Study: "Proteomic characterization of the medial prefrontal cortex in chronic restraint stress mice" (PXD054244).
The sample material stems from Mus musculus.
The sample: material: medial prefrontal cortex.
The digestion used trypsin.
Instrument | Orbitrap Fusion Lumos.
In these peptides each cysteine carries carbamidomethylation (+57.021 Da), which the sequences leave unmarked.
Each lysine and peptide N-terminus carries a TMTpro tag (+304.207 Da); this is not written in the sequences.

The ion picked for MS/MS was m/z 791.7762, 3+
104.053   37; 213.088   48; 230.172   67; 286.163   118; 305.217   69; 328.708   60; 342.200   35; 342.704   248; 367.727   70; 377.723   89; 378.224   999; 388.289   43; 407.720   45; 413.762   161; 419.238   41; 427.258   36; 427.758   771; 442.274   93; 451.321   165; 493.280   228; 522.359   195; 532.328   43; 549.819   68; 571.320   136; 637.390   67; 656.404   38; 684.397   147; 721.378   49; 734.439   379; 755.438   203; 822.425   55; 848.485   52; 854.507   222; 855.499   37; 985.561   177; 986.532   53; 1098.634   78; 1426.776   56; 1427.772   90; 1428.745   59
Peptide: HEIAVMLLEGGANPDAK
Probability: 0.99
Other candidates: none
PTMs: only the fixed ones; Formula: C92[13C]14H175N23[15N]4O31S; Monoisotopic mass: 2372.3019 Da; Error: +2.0 ppm; Cleavages seen: 12 of 16; Taxon: Mus musculus; Measured neutral mass: 2372.307 Da; Order not shown by the fragments: L8-A12
Matched peaks: 104.053 (immonium M), 213.088 (PD internal), 286.163 (b2^2), 305.217 (whole tag), 342.704 (b3^2), 367.727 (y4^2), 378.224 (b4^2), 427.758 (b5^2), 442.274 (b1), 451.321 (y1), 493.280 (b6^2), 522.359 (y2), 549.819 (b7^2), 571.320 (b2), 637.390 (y3), 656.404 (a3), 684.397 (b3), 734.439 (y4), 755.438 (b4), 848.485 (y5), 854.507 (b5), 985.561 (b6), 1098.634 (b7)